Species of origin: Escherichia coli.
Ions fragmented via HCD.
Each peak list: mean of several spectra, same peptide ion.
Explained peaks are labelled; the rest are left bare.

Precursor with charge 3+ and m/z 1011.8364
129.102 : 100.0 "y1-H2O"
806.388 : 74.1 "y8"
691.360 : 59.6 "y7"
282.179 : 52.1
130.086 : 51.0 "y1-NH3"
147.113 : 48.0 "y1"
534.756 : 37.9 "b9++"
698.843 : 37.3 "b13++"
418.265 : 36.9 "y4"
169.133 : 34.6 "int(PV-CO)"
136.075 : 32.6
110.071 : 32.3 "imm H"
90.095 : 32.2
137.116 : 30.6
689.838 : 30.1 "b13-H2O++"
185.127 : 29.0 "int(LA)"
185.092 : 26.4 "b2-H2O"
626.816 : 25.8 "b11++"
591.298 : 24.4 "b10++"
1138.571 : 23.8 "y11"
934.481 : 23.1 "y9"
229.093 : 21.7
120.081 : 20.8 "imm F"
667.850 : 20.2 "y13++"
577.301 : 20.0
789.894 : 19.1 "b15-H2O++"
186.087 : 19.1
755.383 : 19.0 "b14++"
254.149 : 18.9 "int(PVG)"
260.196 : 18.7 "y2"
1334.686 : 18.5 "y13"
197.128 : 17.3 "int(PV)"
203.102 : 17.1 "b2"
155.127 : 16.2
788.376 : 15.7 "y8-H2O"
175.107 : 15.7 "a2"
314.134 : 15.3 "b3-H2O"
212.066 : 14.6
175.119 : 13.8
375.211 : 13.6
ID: TTESQVHRELASGLSCPVGFKN[+0.9840]GTDGTIK
Confidence: high, 99%
Chemical formula: C128H209N37O46S | Theoretical neutral mass: 3032.4873 Da | Protein: Phospho-2-dehydro-3-deoxyheptonate aldolase, Phe-sensitive (aroG, P0AB91) | Residues: 166-194 | Residues the ladder does not order: E3-E9, S12-G13, S15-C16, P17-V18, G19-F20, G23-D25, G26-T27